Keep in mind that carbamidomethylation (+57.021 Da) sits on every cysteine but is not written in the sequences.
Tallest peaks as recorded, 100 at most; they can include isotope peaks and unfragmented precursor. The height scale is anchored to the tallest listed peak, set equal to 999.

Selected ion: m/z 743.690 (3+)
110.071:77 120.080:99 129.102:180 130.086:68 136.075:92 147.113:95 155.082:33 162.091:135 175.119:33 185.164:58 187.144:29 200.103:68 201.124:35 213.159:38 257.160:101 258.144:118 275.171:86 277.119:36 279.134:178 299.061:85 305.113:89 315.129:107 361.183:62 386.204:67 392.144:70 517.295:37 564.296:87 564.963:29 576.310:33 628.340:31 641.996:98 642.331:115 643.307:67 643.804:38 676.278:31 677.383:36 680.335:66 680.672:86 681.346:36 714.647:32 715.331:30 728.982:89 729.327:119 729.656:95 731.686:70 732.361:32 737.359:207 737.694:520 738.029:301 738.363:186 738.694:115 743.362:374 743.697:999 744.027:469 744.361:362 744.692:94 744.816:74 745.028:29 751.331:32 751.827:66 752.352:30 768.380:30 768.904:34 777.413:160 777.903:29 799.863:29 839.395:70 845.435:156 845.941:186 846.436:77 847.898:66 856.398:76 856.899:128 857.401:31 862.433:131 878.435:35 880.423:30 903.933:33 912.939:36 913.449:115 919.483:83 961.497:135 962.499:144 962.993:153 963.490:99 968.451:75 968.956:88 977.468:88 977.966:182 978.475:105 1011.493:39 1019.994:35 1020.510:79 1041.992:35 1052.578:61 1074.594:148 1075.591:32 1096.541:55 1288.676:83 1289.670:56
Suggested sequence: [Carbamyl]-FDSFHENTRPPMPILEQK
Certainty: 0.90
Alternatives: n/a
Mods: carbamylation on the N-terminus
Share of listed intensity explained: 58%
Source protein: Collagen alpha-1(XX) chain (COL20A1, Q9P218)
Location: 1210-1227
Explained peaks:
y1	147.113
y2	275.171
y4	517.295
y9	1052.578
y14++	845.435
y16++	962.499
y16+++	641.996
y17++	1019.994
y17+++	680.335
b12++	751.827
b14++	856.899
b15++	913.449
b16++	977.966
b17++	1041.992
y1-H2O	129.102
y1-NH3	130.086
y2-H2O	257.160
y2-NH3	258.144
y3-H2O	386.204
y17-NH3++	1011.493
b14-H2O++	847.898
precursor-H2O+++	737.694
precursor+++	743.697
imm(H)	110.071
imm(F)	120.080
y16+++ 13C	642.331
y17+++ 13C	680.672
precursor-H2O+++ 13C	738.029
precursor-H2O+++ 13C2	738.363
precursor-H2O+++ 13C3	738.694
precursor+++ 13C	744.027
precursor+++ 13C2	744.361
precursor+++ 13C3	744.692
y14++ 13C	845.941
y14++ 13C2	846.436
b14++ 13C	857.401
y16++ 13C	962.993
y16++ 13C2	963.490
b16++ 13C	978.475

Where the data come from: The sample was taken from Homo sapiens. Proteins were cut into peptides with trypsin. The fragmentation method was HCD.